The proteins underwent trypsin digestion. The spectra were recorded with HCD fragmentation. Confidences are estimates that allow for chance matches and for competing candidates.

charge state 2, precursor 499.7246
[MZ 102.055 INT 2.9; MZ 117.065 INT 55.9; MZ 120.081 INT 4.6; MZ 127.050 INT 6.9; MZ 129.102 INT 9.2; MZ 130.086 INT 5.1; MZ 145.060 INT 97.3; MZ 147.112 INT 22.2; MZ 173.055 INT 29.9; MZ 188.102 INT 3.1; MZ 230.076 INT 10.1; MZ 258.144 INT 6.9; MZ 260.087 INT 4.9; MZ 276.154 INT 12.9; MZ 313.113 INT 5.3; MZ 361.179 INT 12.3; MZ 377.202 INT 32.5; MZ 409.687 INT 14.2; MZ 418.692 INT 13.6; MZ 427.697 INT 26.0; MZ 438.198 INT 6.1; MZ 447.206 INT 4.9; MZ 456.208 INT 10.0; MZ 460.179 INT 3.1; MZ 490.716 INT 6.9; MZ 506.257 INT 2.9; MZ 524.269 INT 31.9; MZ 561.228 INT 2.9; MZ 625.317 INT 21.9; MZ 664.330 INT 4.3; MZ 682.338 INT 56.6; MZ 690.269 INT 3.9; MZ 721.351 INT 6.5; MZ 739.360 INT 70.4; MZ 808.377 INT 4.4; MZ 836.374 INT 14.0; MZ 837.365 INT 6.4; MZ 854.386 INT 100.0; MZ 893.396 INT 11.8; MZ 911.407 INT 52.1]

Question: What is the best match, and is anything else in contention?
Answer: SGN(deam)GGTFTEK
Posterior probability: 99%
Other candidates: -

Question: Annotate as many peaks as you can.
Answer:
| m/z | ion |
|---|---|
| 147.112 | y1 |
| 276.154 | y2 |
| 377.202 | y3 |
| 524.269 | y4 |
| 625.317 | y5 |
| 682.338 | y6 |
| 739.360 | y7 |
| 854.386 | y8 |
| 427.697 | y8++ |
| 911.407 | y9 |
| 456.208 | y9++ |
| 145.060 | b2 |
| 260.087 | b3 |
| 129.102 | y1-H2O |
| 130.086 | y1-NH3 |
| 258.144 | y2-H2O |
| 506.257 | y4-H2O |
| 664.330 | y6-H2O |
| 721.351 | y7-H2O |
| 361.179 | y7-H2O++ |
| 836.374 | y8-H2O |
| 837.365 | y8-NH3 |
| 418.692 | y8-H2O++ |
| 893.396 | y9-H2O |
| 447.206 | y9-H2O++ |
| 127.050 | b2-H2O |
| 117.065 | a2 |
| 490.716 | parent-H2O++ |
| 173.055 | internal-GN(deam) |
| 230.076 | internal-GN(deam)G |
| 102.055 | Imm-E |
| 120.081 | Imm-F |

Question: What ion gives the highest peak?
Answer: m/z 854.386 is labelled y8, which refers to the last 8 residues (NGGTFTEK), charge 1+.

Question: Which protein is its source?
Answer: cGMP-specific 3',5'-cyclic phosphodiesterase (PDE5A, O76074), residues 289 to 298.